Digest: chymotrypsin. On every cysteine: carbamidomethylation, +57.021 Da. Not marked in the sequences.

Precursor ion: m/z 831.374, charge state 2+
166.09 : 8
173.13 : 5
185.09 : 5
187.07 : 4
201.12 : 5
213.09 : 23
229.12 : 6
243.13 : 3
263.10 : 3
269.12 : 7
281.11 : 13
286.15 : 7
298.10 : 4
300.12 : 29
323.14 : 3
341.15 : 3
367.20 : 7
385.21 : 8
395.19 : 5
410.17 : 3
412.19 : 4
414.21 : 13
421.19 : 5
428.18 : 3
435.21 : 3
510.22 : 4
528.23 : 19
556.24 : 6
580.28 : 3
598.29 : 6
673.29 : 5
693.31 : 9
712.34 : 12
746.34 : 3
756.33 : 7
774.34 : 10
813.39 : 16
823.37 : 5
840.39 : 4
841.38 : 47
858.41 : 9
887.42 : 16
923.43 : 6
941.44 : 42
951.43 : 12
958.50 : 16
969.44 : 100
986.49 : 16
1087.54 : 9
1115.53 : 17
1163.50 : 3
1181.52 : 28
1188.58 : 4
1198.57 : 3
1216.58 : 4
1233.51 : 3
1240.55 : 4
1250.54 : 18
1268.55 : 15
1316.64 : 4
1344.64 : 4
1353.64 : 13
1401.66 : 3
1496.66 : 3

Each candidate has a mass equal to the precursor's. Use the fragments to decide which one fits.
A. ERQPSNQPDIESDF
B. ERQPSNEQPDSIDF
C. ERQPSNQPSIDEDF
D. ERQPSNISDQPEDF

Candidate B. b and y ions matched in the spectrum: 8 for A, 13 for B, 8 for C and 7 for D.

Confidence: 99%
Fragment ions:
ion	m/z
y1+	166.09
y2+	281.11
y6+	693.31
b2+	286.15
b3+	414.21
b5+	598.29
b6+	712.34
b7+	841.38
b7++	421.19
b8+	969.44
b10+	1181.52
b11+	1268.55
b13+	1496.66
y2-H2O+	263.10
b2-NH3+	269.12
b5-H2O+	580.28
b7-H2O+	823.37
b7-H2O++	412.19
b8-H2O+	951.43
b10-H2O+	1163.50
b11-H2O+	1250.54
a7+	813.39
a8+	941.44
a11+	1240.55
SI-CO internal	173.13
PS internal	185.09
SI internal	201.12
PD internal	213.09
ID internal	229.12
PDS internal	300.12
QPD internal	341.15
PSNE internal	428.18
PDSID internal	528.23
PSNEQ internal	556.24